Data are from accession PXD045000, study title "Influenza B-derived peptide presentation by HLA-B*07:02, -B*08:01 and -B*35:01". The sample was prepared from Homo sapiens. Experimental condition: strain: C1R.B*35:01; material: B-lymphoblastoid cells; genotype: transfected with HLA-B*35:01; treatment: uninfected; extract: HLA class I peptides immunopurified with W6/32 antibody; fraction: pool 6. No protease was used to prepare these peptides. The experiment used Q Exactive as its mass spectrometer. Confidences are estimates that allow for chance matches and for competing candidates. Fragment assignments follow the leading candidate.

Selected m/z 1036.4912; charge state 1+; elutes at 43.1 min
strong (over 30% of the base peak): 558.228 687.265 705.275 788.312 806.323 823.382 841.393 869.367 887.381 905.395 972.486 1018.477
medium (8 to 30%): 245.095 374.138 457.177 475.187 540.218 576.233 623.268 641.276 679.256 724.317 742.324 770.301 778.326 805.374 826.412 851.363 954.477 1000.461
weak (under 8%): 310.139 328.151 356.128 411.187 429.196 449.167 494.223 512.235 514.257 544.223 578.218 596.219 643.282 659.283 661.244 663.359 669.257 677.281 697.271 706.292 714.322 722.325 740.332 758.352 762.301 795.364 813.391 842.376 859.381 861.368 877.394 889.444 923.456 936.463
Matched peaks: 663.359 = y6+, 889.444 = y8+ +PE, 245.095 = b2+ +M(ox)P, 374.138 = b3+ +E, 475.187 = b4+ +T, 576.233 = b5+ +T, 705.275 = b6+ +E, 806.323 = b7+ +T, 905.395 = b8+ +V, 310.139 = b3-CH4SO+, 411.187 = b4-CH4SO+, 457.177 = b4-H2O+, 512.235 = b5-CH4SO+, 558.228 = b5-H2O+, 641.276 = b6-CH4SO+, 687.265 = b6-H2O+, 742.324 = b7-CH4SO+, 788.312 = b7-H2O+, 841.393 = b8-CH4SO+, 887.381 = b8-H2O+, 677.281 = a6+, 778.326 = a7+, 877.394 = a8+, 972.486 = precursor-CH4SO+, 1018.477 = precursor-H2O+, 328.151 = PET internal, 429.196 = PETT internal
Top hit: M(ox)PETTETVL (confident)
Molecular formula: C43H73N9O18S
Matched intensity: 69%
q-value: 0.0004
Protein: HLA class II histocompatibility antigen, DP alpha 1 chain (HLA-DPA1, P20036)
Position in protein: 217-225
Taxon: Homo sapiens
Measured neutral mass: 1035.484 Da
Order not shown by the fragments: none